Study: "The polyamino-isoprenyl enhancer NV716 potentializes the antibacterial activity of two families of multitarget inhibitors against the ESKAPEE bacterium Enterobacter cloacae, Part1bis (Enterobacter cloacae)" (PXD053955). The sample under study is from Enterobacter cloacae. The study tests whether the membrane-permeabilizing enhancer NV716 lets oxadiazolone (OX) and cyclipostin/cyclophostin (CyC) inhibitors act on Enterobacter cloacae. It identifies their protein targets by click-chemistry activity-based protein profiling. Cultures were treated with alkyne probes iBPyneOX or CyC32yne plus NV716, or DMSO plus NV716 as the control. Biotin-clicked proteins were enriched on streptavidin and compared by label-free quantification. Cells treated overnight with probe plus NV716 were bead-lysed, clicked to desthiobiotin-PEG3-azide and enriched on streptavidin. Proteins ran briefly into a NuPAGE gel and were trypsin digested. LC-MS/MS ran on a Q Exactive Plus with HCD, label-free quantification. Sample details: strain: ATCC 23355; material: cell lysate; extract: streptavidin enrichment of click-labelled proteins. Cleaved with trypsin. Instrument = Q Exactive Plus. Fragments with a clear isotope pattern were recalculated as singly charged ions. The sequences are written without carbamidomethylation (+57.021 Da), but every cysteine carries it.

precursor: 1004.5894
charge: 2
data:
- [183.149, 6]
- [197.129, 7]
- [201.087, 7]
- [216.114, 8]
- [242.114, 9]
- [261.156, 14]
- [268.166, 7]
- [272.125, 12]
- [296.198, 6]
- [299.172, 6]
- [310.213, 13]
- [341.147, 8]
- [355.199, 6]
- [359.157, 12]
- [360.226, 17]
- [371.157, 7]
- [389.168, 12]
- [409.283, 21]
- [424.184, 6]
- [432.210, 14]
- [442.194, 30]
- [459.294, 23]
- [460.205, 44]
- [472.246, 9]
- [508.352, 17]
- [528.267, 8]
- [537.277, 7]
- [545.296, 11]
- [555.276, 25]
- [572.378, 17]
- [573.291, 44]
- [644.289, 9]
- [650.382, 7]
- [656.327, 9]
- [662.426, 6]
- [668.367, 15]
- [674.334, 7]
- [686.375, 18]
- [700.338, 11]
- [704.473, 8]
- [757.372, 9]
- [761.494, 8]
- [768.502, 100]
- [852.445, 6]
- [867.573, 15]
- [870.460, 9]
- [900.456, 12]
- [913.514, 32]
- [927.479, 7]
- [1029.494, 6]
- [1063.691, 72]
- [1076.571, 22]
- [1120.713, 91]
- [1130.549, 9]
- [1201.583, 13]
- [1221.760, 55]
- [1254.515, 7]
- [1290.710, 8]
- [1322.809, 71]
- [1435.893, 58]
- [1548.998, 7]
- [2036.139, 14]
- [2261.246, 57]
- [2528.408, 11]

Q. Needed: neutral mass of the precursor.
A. Applying (m/z − 1.00728) × 2 yields 2007.164 Da.

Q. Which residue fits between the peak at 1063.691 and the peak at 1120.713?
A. It works out to 57.022, which fits glycine (G) (residue mass 57.021).

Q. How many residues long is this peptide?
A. A total of 20 residues.

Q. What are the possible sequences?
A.
#1 TSAEAILTTGPVVPVIVVNK | 0.99

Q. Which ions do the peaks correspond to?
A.
261.16  y2 +NK
360.23  y3 +V
459.29  y4 +V
572.38  y5 +I
768.50  y7 +PV
867.57  y8 +V
1063.69  y10 +PV
1120.71  y11 +G
1221.76  y12 +T
1322.81  y13 +T
1435.89  y14 +L
389.17  b4
460.21  b5 +A
573.29  b6 +I
686.38  b7 +L
242.11  b3-H2O
371.16  b4-H2O
442.19  b5-H2O
555.28  b6-H2O
668.37  b7-H2O
870.46  b9-H2O
927.48  b10-H2O
432.21  a5
545.30  a6
197.13  internal PV
201.09  internal AE
272.13  internal AEA
296.20  internal PVV
310.21  internal PVI
355.20  internal TGPV
359.16  internal SAEA
409.28  internal VPVI
508.35  internal PVIVV

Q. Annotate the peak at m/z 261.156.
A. Identity of m/z 261.156: y2 - the last 2 residues (NK), charge 1+.